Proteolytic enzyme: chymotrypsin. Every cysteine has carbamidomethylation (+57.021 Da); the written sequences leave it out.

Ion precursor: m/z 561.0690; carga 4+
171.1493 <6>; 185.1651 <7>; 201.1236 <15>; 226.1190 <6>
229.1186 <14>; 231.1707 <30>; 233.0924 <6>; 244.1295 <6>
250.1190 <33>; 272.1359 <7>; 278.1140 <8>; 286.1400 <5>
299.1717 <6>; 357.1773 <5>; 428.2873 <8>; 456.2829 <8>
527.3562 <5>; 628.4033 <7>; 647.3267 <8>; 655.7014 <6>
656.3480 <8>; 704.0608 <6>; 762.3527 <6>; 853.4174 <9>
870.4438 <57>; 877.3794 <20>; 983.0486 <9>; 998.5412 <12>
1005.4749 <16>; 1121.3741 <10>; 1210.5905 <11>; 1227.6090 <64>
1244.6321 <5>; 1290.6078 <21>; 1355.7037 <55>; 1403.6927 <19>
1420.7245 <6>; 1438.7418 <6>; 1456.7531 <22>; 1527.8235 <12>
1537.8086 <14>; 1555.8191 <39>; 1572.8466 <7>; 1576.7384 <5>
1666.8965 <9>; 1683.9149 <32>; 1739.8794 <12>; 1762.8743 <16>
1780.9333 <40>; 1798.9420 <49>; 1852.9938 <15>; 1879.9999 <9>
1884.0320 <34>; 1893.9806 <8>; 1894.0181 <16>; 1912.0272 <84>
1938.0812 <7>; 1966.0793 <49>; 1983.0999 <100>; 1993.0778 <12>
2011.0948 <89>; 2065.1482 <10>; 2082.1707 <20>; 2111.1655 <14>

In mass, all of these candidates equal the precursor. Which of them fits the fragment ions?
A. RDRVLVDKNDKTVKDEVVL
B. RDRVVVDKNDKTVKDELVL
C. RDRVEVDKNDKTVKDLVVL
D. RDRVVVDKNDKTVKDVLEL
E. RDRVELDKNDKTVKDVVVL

Answer C: RDRVEVDKNDKTVKDLVVL.

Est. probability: 99%
Fragment assignments: 201.1236: int(TV) | 229.1186: int(VE) | 231.1707: y2 | 244.1295: int(DK) | 272.1359: b2 | 456.2829: int(VKDL) | 656.3480: b5 | 704.0608: b18 3+ | 853.4174: b7-NH3 | 870.4438: b7 | 998.5412: b8 | 1210.5905: b10-NH3 | 1227.6090: b10 | 1355.7037: b11 | 1438.7418: b12-H2O | 1456.7531: b12 | 1527.8235: a13 | 1537.8086: b13-H2O | 1555.8191: b13 | 1666.8965: b14-NH3 | 1683.9149: b14 | 1780.9333: b15-H2O | 1798.9420: b15 | 1884.0320: a16 | 1894.0181: b16-H2O | 1912.0272: b16 | 1983.0999: a17 | 1993.0778: b17-H2O | 2011.0948: b17